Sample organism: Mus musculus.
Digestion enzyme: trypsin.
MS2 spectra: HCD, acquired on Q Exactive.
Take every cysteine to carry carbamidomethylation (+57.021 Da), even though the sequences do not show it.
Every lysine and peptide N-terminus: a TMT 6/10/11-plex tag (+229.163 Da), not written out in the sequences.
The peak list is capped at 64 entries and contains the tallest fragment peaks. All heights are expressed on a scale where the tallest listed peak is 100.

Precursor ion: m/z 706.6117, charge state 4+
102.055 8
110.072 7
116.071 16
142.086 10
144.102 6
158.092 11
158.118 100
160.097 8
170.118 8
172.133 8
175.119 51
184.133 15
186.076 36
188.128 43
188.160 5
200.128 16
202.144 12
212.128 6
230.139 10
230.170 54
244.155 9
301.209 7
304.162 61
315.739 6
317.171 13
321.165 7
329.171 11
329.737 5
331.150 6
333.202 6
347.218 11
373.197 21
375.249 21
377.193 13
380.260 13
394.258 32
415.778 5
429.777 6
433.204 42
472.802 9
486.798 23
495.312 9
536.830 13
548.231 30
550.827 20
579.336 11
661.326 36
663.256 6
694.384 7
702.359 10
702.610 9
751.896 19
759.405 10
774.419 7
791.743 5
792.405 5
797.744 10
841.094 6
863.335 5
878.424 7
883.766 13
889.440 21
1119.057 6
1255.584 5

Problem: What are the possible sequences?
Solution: AKEANQGTEDTKAEDDEER (99%)

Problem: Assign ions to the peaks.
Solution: [(175.119, "y1 +R"), (304.162, "y2 +E"), (433.204, "y3 +E"), (548.231, "y4 +D"), (663.256, "y5 +D"), (863.335, "y7 +AE"), (661.326, "y9^2+ +TK"), (301.209, "b1 +A"), (329.737, "b2^2+ +K"), (394.258, "b3^2+ +E"), (429.777, "b4^2+ +A"), (486.798, "b5^2+ +N"), (550.827, "b6^2+ +Q"), (579.336, "b7^2+ +G"), (694.384, "b9^2+ +TE"), (751.896, "b10^2+ +D"), (759.405, "b15^3+"), (797.744, "b16^3+ +D"), (158.092, "y1-NH3"), (702.359, "parent-NH3^4+"), (102.055, "Imm-E"), (230.170, "tag ion"), (702.610, "parent-NH3^4+ isotope")]

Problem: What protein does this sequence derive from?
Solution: Kelch-like protein 40 (Klhl40, Q9D783), residues 282 to 300.

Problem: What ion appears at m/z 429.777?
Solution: mz=429.777; ion=b4^2+; description=the first 4 residues (AKEA), charge 2+

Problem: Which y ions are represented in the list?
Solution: y1, y2, y3, y4, y5, y7 and y9.